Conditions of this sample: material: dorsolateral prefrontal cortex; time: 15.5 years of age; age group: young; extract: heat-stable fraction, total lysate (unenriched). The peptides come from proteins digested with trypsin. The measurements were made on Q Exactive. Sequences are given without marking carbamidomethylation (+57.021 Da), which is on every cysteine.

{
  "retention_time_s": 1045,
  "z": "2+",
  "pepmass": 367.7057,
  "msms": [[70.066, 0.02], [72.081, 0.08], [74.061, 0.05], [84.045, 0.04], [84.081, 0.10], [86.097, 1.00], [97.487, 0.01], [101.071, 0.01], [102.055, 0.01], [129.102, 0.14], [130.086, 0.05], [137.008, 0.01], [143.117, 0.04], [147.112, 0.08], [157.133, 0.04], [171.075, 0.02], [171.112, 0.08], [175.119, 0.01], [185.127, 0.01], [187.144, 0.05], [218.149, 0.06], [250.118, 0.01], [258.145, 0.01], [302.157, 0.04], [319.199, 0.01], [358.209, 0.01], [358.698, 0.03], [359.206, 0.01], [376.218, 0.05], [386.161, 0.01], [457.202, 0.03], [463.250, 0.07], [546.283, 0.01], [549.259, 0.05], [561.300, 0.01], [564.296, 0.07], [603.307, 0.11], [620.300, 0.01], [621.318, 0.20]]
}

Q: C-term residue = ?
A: K, lysine.

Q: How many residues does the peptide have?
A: It contains 8 residues.

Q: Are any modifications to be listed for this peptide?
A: None.

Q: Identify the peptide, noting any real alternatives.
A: LGTSGTAK (almost certain)

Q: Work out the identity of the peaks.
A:
74.061	T immonium
84.081	K-NH3 immonium
86.097	L/I immonium
129.102	y1-H2O
130.086	y1-NH3
143.117	a2
147.112	y1
171.112	b2
218.149	y2
302.157	y7-H2O++
319.199	y3
358.209	y4-H2O
358.698	precursor-H2O++
376.218	y4
463.250	y5
546.283	y6-H2O
564.296	y6
603.307	y7-H2O
621.318	y7

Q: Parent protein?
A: Protein phosphatase 1 regulatory subunit 1A (PPP1R1A, A0A5F8ALA1, Macaca mulatta), residues 122 to 129; number of other genes with the same peptide: 2.

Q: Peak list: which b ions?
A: b2.

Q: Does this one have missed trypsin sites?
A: Missed cleavages: none.